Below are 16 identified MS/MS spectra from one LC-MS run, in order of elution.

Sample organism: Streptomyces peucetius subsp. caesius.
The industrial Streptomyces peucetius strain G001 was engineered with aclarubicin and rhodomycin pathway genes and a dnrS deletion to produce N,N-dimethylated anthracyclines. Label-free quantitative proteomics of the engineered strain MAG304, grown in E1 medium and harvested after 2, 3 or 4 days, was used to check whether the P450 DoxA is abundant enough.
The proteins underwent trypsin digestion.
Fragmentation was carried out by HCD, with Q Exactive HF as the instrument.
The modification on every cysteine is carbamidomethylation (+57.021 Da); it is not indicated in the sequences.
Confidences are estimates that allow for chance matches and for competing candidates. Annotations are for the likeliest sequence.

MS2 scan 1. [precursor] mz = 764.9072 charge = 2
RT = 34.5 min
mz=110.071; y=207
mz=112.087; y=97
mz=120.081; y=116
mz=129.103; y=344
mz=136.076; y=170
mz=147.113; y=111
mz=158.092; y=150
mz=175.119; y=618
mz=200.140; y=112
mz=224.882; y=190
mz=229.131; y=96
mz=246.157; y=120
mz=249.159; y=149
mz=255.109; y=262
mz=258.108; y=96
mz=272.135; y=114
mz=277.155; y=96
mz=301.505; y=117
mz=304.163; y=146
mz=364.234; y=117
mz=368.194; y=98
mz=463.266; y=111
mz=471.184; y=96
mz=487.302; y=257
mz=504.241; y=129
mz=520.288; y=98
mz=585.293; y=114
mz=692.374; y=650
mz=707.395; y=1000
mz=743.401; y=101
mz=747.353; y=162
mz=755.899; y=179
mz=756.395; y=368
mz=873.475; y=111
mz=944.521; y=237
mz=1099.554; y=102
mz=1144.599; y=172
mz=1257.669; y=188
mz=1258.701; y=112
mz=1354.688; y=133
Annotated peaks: 175.119 -> y(1), 246.157 -> y(2), 487.302 -> y(5), 873.475 -> y(9), 944.521 -> y(10), 1144.599 -> y(12), 1257.669 -> y(13), 707.395 -> y(14)^2, 272.135 -> b(2), 585.293 -> b(5), 1099.554 -> b(11), 1354.688 -> b(14), 158.092 -> y(1)-NH3, 229.131 -> y(2)-NH3, 255.109 -> b(2)-NH3, 368.194 -> b(3)-NH3, 755.899 -> p-H2O^2, 756.395 -> p-NH3^2, 258.108 -> internal-EAG, 112.087 -> imm(R-NH3)
Best hit: DRIAEAGTVEGLAAR [secure, 99%]
Modifications: none
Elemental formula: C63H109N21O23
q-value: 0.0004

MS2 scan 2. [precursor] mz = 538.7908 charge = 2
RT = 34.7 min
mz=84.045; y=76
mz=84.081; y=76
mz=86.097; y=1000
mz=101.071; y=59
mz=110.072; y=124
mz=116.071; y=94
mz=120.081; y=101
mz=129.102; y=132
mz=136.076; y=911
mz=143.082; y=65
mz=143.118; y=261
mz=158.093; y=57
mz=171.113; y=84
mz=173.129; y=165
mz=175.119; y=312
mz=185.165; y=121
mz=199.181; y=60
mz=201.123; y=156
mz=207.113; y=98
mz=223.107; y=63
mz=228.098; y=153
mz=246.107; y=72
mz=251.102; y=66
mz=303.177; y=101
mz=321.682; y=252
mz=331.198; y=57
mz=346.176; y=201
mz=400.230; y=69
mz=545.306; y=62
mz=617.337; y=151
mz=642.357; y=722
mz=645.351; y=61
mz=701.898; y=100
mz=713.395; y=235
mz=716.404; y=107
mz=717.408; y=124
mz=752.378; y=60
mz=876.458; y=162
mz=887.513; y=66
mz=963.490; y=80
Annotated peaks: 175.119 -> y(1), 545.306 -> y(4), 642.357 -> y(5), 321.682 -> y(5)^2, 713.395 -> y(6), 876.458 -> y(7), 963.490 -> y(8), 201.123 -> b(2), 158.093 -> y(1)-NH3, 346.176 -> b(3)-H2O, 173.129 -> a(2), 223.107 -> internal-SY-CO, 251.102 -> internal-SY, 84.045 -> imm(E-H2O), 86.097 -> imm(L/I), 101.071 -> imm(Q), 136.076 -> imm(Y)
Best hit: LSYAPLQER [secure, 99%]
Modifications: none
Elemental formula: C48H77N13O15
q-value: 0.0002

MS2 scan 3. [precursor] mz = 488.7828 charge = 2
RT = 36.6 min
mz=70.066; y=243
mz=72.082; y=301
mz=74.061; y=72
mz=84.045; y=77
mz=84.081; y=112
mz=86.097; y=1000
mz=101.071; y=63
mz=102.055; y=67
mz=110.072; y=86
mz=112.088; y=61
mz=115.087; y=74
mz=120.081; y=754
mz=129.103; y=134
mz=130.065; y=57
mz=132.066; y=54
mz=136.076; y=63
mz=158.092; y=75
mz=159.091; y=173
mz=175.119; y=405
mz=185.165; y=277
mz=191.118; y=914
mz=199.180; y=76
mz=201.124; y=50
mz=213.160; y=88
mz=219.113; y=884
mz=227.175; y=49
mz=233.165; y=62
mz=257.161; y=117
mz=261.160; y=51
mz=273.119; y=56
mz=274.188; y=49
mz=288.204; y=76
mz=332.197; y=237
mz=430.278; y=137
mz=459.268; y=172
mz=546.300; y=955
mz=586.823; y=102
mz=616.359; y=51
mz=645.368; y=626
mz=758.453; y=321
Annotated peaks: 175.119 -> y(1), 274.188 -> y(2), 459.268 -> y(4), 546.300 -> y(5), 645.368 -> y(6), 758.453 -> y(7), 219.113 -> b(2), 332.197 -> b(3), 158.092 -> y(1)-NH3, 257.161 -> y(2)-NH3, 191.118 -> a(2), 185.165 -> internal-LV-CO, 213.160 -> internal-LV, 233.165 -> internal-FL-CO, 261.160 -> internal-FL, 273.119 -> internal-SGQ, 72.082 -> imm(V), 84.045 -> imm(Q-NH3), 86.097 -> imm(L/I), 101.071 -> imm(Q), 112.088 -> imm(R-NH3), 120.081 -> imm(F)
Best hit: AFLVSGQVR [secure, 99%]
Modifications: none
Elemental formula: C44H73N13O12
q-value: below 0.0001

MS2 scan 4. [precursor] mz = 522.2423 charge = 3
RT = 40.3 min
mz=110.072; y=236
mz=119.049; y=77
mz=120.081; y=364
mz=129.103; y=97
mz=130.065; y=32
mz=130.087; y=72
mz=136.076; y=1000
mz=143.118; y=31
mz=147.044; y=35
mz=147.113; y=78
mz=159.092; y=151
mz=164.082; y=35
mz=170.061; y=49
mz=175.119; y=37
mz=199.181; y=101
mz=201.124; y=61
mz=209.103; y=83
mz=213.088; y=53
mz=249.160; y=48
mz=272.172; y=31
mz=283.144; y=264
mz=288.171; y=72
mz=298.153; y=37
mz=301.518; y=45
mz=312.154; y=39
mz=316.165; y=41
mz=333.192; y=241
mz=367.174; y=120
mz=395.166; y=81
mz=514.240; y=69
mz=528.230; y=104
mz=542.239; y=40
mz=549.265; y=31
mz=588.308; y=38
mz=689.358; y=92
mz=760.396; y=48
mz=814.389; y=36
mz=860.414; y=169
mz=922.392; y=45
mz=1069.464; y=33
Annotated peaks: 147.113 -> y(1), 333.192 -> y(2), 549.265 -> y(4), 860.414 -> y(7), 129.103 -> y(1)-H2O, 130.087 -> y(1)-NH3, 316.165 -> y(2)-NH3, 283.144 -> a(2), 201.124 -> internal-VT, 209.103 -> internal-AH, 213.088 -> internal-PD, 312.154 -> internal-PDV, 395.166 -> internal-ADAH, 528.230 -> internal-PDVTD, 110.072 -> imm(H), 120.081 -> imm(F), 136.076 -> imm(Y), 159.092 -> imm(W)
Best hit: YFADAHPDVTDWK [probable, 90%]
Modifications: none
Elemental formula: C73H97N17O22
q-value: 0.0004

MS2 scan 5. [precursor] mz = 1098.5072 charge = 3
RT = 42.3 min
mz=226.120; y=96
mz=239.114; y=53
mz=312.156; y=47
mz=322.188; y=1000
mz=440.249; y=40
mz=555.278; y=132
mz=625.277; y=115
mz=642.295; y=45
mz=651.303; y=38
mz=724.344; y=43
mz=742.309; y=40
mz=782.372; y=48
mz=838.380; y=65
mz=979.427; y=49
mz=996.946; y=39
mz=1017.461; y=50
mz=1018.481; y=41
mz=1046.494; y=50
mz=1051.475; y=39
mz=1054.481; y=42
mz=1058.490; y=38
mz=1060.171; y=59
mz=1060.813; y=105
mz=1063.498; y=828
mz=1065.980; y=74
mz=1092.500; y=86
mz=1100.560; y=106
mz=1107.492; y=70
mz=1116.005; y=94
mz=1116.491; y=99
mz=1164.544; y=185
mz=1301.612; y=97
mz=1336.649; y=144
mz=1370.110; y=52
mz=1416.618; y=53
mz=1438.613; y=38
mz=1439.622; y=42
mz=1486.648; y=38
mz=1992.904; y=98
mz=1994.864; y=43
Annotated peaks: 322.188 -> y(2), 625.277 -> y(5), 724.344 -> y(6), 838.380 -> y(7), 1063.498 -> y(9), 1164.544 -> y(10), 1301.612 -> y(11), 651.303 -> y(11)^2, 1416.618 -> y(12), 979.427 -> y(17)^2, 1370.110 -> y(25)^2, 1017.461 -> y(28)^3, 440.249 -> b(4), 555.278 -> b(5), 1336.649 -> b(13), 1992.904 -> b(19), 996.946 -> b(19)^2, 1116.005 -> b(21)^2, 1486.648 -> b(28)^2, 642.295 -> y(11)-H2O^2, 226.120 -> b(2)-H2O, 1107.492 -> b(21)-NH3^2, 1092.500 -> p-H2O^3, 239.114 -> internal-HT, 312.156 -> internal-PVD
Best hit: DKPVDGSRPTPADSSGYFDHTPQNVGMDFR [probable, 90%]
Modifications: none
Elemental formula: C141H209N41O49S
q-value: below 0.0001

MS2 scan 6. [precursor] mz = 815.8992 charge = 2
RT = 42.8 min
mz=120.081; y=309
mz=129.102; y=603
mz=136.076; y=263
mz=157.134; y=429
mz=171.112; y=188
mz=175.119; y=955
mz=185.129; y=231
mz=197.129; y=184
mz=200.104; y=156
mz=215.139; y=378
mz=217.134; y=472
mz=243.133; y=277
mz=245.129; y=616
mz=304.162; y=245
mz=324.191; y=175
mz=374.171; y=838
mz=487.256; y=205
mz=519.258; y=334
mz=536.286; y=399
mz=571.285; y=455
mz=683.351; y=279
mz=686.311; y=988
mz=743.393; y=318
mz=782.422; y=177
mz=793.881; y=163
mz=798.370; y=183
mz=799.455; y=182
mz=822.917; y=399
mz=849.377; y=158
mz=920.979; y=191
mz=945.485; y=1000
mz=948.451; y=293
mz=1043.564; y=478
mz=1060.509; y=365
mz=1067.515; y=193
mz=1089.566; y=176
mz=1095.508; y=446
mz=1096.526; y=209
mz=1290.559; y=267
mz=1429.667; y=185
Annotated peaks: 175.119 -> y(1), 536.286 -> y(4), 683.351 -> y(5), 782.422 -> y(6), 945.485 -> y(7), 1060.509 -> y(8), 1290.559 -> y(10), 185.129 -> b(2), 571.285 -> b(5), 686.311 -> b(6), 849.377 -> b(7), 948.451 -> b(8), 1095.508 -> b(9), 519.258 -> y(4)-NH3, 157.134 -> a(2), 1067.515 -> a(9), 217.134 -> internal-FP-CO, 245.129 -> internal-FP, 120.081 -> imm(F), 136.076 -> imm(Y)
Best hit: ALRDDDYVFPTYR [secure, 99%]
Modifications: none
Elemental formula: C74H107N19O23
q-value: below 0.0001

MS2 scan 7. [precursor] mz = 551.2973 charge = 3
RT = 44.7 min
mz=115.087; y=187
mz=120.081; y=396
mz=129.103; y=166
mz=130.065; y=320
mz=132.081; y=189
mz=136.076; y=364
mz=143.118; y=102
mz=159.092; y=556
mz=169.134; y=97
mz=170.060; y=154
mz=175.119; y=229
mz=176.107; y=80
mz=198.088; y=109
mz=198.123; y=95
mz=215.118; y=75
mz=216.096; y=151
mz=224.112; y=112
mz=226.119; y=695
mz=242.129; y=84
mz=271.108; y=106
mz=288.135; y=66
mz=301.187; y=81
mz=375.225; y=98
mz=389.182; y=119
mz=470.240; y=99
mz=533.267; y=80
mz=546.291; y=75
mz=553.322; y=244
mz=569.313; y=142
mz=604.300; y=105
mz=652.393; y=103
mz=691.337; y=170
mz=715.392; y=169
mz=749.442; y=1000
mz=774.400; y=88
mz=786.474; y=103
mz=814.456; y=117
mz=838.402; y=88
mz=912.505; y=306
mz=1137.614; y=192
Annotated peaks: 175.119 -> y(1), 553.322 -> y(5), 652.393 -> y(6), 749.442 -> y(7), 375.225 -> y(7)^2, 912.505 -> y(8), 1137.614 -> y(10), 569.313 -> y(10)^2, 288.135 -> b(2), 198.088 -> internal-TGG-H2O, 198.123 -> internal-PQ-CO, 216.096 -> internal-TGG, 226.119 -> internal-PQ, 389.182 -> internal-PQY, 136.076 -> imm(Y), 159.092 -> imm(W)
Best hit: WTGGLPQYPVGHLAR [secure, 99%]
Modifications: none
Elemental formula: C77H114N22O19
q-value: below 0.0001

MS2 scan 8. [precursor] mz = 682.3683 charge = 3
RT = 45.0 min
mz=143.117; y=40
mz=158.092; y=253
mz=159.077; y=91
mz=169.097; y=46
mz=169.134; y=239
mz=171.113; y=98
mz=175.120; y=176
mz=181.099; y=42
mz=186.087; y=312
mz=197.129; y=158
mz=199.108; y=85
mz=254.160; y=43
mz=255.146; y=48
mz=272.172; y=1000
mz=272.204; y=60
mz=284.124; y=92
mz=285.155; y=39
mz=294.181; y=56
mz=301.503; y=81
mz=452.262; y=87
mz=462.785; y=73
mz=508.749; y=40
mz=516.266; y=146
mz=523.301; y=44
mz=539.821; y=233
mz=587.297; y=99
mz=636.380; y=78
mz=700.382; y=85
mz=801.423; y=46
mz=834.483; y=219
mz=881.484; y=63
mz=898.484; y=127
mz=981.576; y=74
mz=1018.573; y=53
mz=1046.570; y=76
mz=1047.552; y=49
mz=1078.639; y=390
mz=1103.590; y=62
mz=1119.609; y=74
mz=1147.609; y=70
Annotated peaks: 175.120 -> y(1), 272.172 -> y(2), 516.266 -> y(4), 587.297 -> y(5), 700.382 -> y(6), 801.423 -> y(7), 898.484 -> y(8), 171.113 -> b(2), 1046.570 -> b(10), 1147.609 -> b(11), 158.092 -> y(1)-NH3, 254.160 -> y(2)-H2O, 255.146 -> y(2)-NH3, 452.262 -> y(4)-CH4SO, 523.301 -> y(5)-CH4SO, 636.380 -> y(6)-CH4SO, 834.483 -> y(8)-CH4SO, 881.484 -> b(9)-H2O, 143.117 -> a(2), 1018.573 -> a(10), 169.097 -> internal-AP, 181.099 -> internal-TP-H2O, 199.108 -> internal-TP
Best hit: VAGERVTVSFTPTLAPM[+15.9949]PR [secure, 99%]
Modifications: oxidation on M17
Elemental formula: C90H149N25O27S
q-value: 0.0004

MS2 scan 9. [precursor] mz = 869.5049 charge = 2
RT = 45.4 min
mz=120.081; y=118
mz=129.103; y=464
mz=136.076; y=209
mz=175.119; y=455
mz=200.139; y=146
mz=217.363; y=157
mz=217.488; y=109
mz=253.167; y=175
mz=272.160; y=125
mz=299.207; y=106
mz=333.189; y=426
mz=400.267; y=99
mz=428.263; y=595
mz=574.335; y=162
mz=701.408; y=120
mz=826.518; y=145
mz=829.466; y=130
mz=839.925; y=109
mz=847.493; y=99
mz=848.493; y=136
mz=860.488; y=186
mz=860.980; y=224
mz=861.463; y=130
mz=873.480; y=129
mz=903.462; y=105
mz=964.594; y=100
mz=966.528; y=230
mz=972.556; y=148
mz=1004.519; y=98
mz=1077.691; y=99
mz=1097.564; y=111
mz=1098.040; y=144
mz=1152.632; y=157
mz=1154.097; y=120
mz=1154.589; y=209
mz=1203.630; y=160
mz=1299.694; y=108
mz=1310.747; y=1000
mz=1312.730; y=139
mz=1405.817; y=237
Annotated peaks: 175.119 -> y(1), 333.189 -> y(3), 873.480 -> y(9), 972.556 -> y(10), 1310.747 -> y(14), 272.160 -> b(3), 428.263 -> b(4), 964.594 -> b(10), 1405.817 -> b(15), 848.493 -> b(9)-NH3, 400.267 -> a(4)
Best hit: SAIRPAAVVVLAAGEGTR [probable, 90%]
Modifications: none
Elemental formula: C75H132N24O23
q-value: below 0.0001

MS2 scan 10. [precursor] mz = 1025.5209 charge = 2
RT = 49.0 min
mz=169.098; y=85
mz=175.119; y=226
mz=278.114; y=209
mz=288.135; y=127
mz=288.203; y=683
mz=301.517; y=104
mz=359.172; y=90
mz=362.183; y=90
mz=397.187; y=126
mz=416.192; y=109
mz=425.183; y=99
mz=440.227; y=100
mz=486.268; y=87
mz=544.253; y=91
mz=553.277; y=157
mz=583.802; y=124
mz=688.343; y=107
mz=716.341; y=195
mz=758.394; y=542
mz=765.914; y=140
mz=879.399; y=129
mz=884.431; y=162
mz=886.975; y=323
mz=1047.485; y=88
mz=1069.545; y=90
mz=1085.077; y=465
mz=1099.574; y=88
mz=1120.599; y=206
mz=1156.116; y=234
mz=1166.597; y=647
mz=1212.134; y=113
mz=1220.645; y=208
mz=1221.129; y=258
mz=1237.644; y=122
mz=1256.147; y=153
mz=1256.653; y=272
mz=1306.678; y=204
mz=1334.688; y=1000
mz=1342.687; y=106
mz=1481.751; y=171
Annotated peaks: 175.119 -> y(1), 288.203 -> y(2), 758.394 -> y(6), 1069.545 -> y(9), 1166.597 -> y(10), 583.802 -> y(10)^2, 1237.644 -> y(11), 1334.688 -> y(12), 1481.751 -> y(13), 716.341 -> b(6), 884.431 -> b(8), 688.343 -> a(6), 169.098 -> internal-PA, 278.114 -> internal-GGY, 425.183 -> internal-GGYF
Best hit: YKGGYFPAPPVDHFADLR [probable, 90%]
Modifications: none
Elemental formula: C98H136N24O25
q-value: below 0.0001

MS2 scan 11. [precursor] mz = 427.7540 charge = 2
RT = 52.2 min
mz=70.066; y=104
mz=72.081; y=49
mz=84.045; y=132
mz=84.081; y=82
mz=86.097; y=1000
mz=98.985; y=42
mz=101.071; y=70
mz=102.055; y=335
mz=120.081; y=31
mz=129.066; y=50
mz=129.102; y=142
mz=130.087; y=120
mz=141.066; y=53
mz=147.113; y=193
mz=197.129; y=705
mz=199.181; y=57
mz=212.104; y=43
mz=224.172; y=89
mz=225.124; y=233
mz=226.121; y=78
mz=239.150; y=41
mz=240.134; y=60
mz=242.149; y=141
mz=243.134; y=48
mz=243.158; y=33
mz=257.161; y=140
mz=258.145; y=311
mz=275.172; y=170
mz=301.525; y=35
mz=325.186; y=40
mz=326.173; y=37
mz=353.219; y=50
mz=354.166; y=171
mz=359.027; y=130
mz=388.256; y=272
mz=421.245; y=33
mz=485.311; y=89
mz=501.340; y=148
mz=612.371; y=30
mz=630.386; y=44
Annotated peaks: 147.113 -> y(1), 275.172 -> y(2), 388.256 -> y(3), 501.340 -> y(4), 630.386 -> y(5), 225.124 -> b(2), 354.166 -> b(3), 129.102 -> y(1)-H2O, 130.087 -> y(1)-NH3, 257.161 -> y(2)-H2O, 258.145 -> y(2)-NH3, 612.371 -> y(5)-H2O, 84.045 -> a(1), 197.129 -> a(2), 326.173 -> a(3), 242.149 -> internal-LQ, 243.134 -> internal-LE, 84.081 -> imm(K-NH3), 86.097 -> imm(L/I), 101.071 -> imm(Q), 102.055 -> imm(E)
Best hit: [-17.0265]-QLELLQK [secure, 99%]
Modifications: cyclisation to pyroglutamate on the N-terminus
Elemental formula: C39H67N9O12
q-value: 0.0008

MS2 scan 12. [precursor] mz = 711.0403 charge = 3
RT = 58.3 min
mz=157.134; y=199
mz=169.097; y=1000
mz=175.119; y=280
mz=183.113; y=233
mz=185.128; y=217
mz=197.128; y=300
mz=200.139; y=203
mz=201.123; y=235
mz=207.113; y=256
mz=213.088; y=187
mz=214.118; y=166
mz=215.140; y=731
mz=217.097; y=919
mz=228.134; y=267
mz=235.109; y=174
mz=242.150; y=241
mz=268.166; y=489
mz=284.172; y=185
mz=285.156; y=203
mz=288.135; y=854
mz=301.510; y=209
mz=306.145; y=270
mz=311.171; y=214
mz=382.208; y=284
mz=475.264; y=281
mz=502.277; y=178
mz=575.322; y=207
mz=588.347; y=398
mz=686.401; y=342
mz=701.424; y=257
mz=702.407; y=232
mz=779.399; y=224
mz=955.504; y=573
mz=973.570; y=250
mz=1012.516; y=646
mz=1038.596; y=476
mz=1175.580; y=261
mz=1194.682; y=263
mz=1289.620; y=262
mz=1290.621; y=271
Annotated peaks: 284.172 -> y(2), 502.277 -> y(4), 686.401 -> y(6), 955.504 -> y(9), 1012.516 -> y(10), 1175.580 -> y(11), 1289.620 -> y(12), 235.109 -> b(2), 306.145 -> b(3), 575.322 -> b(6), 217.097 -> b(2)-H2O, 288.135 -> b(3)-H2O, 207.113 -> a(2), 242.150 -> internal-ALG, 268.166 -> internal-VPA, 285.156 -> internal-AVN, 382.208 -> internal-PAVN, 1290.621 -> y(12)+i
Best hit: FSALGVPAVNYGPGDALFAHK [secure, 99%]
Modifications: none
Elemental formula: C100H147N25O27
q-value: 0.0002

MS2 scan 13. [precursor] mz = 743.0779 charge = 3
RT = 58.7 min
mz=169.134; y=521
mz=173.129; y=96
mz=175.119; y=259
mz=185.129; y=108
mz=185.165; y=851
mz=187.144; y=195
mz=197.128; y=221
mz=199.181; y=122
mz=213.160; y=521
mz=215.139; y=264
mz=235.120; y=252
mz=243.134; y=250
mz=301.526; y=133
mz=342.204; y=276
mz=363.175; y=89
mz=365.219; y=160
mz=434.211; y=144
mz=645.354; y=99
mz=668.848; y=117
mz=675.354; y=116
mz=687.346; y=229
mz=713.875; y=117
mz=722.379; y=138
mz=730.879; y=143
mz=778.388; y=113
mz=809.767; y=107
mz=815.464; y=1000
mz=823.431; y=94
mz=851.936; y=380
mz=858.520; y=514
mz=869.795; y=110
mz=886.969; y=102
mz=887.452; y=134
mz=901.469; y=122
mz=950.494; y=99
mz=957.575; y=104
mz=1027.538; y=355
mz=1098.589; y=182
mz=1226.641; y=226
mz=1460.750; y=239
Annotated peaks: 175.119 -> y(1), 815.464 -> y(7), 1027.538 -> y(9), 1098.589 -> y(10), 1226.641 -> y(12), 1460.750 -> y(14), 730.879 -> y(14)^2, 886.969 -> y(18)^2, 213.160 -> b(2), 342.204 -> b(3), 185.165 -> a(2), 185.129 -> internal-LA, 187.144 -> internal-TL-CO, 197.128 -> internal-TL-H2O, 215.139 -> internal-TL, 235.120 -> internal-PH, 243.134 -> internal-LE
Best hit: VLELAAGLPHGAAPDPETLLSR [probable, 90%]
Modifications: none
Elemental formula: C99H163N27O31
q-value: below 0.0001

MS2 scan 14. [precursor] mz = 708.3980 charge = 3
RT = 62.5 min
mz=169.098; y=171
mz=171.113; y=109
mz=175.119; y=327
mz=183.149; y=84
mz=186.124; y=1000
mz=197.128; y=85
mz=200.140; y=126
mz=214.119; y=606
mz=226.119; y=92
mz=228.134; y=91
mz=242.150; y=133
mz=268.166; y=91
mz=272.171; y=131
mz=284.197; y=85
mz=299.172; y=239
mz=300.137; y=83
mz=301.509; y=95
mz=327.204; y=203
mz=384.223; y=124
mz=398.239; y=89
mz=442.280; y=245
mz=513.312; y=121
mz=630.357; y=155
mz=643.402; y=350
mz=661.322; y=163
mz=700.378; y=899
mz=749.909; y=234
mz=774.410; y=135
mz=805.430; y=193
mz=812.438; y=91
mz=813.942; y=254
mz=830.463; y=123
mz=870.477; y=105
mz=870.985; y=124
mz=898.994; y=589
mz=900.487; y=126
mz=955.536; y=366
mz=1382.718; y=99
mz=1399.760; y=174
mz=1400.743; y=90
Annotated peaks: 175.119 -> y(1), 643.402 -> y(6), 1399.760 -> y(14), 700.378 -> y(14)^2, 749.909 -> y(15)^2, 813.942 -> y(16)^2, 870.477 -> y(17)^2, 898.994 -> y(18)^2, 955.536 -> y(19)^2, 214.119 -> b(2), 327.204 -> b(3), 384.223 -> b(4), 812.438 -> y(8)-NH3, 1382.718 -> y(14)-NH3, 805.430 -> y(16)-NH3^2, 186.124 -> a(2), 171.113 -> internal-LG, 197.128 -> internal-VP, 200.140 -> internal-QV-CO, 228.134 -> internal-QV, 242.150 -> internal-IQ, 284.197 -> internal-LGI, 299.172 -> internal-GIQ, 300.137 -> internal-PMA, 398.239 -> internal-GIQV, 870.985 -> y(17)^2+i
Best hit: NVLGIQVPMATAVADVAAARR [probable, 90%]
Modifications: none
Elemental formula: C91H159N29O27S
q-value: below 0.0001

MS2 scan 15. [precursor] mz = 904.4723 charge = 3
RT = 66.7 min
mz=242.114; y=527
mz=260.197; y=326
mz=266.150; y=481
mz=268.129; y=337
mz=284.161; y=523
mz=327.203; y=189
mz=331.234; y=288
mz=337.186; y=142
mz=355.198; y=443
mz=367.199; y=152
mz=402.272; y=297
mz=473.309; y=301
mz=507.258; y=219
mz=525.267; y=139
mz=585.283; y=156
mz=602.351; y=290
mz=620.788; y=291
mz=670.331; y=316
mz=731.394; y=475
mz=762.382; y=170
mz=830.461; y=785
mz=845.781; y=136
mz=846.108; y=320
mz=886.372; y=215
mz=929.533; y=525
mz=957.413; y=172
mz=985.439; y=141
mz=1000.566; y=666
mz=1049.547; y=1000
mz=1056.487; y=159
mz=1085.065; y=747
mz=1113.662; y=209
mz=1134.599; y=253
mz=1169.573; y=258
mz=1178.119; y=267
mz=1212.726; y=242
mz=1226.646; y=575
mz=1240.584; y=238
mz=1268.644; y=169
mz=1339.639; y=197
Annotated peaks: 260.197 -> y(2), 331.234 -> y(3), 402.272 -> y(4), 473.309 -> y(5), 602.351 -> y(6), 731.394 -> y(7), 830.461 -> y(8), 929.533 -> y(9), 1000.566 -> y(10), 1113.662 -> y(11), 1212.726 -> y(12), 1049.547 -> y(19)^2, 1085.065 -> y(20)^2, 1134.599 -> y(21)^2, 1178.119 -> y(22)^2, 1226.646 -> y(23)^2, 1268.644 -> y(24)-NH3^2, 242.114 -> b(3)-H2O, 525.267 -> b(6)-H2O, 266.150 -> internal-PSV-H2O, 284.161 -> internal-PSV, 327.203 -> internal-AAAL, 355.198 -> internal-PSVA
Best hit: ASTPSVAPCERVEDVLAVVEEAAALK [secure, 99%]
Modifications: only the fixed ones
Elemental formula: C116H195N31O41S
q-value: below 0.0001

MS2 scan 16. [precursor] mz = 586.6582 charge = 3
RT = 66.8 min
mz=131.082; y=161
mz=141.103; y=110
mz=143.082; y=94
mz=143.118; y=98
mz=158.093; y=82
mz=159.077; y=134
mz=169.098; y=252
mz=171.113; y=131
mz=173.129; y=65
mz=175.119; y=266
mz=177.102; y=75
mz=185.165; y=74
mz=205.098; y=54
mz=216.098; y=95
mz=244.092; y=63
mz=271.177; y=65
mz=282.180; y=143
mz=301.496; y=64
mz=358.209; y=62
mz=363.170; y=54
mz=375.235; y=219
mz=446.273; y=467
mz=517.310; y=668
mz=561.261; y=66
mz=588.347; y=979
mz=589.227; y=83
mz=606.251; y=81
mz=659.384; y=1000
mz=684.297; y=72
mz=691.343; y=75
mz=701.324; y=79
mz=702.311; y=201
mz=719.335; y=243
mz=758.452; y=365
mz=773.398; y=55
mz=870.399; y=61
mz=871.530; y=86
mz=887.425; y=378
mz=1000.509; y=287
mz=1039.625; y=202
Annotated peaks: 175.119 -> y(1), 375.235 -> y(3), 446.273 -> y(4), 517.310 -> y(5), 588.347 -> y(6), 659.384 -> y(7), 758.452 -> y(8), 871.530 -> y(9), 1039.625 -> y(11), 159.077 -> b(2), 216.098 -> b(3), 363.170 -> b(4), 606.251 -> b(6), 719.335 -> b(7), 887.425 -> b(9), 1000.509 -> b(10), 158.093 -> y(1)-NH3, 271.177 -> y(2)-NH3, 358.209 -> y(3)-NH3, 589.227 -> b(6)-NH3, 701.324 -> b(7)-H2O, 702.311 -> b(7)-NH3, 870.399 -> b(9)-NH3, 131.082 -> a(2), 691.343 -> a(7), 141.103 -> internal-PA-CO, 143.082 -> internal-AA, 143.118 -> internal-VA-CO, 169.098 -> internal-PA, 171.113 -> internal-VA, 177.102 -> internal-GF-CO, 205.098 -> internal-GF, 244.092 -> internal-EN, 282.180 -> internal-IPA
Best hit: SAGFENIPAIVAAAASLR [secure, 99%]
Modifications: none
Elemental formula: C78H128N22O24
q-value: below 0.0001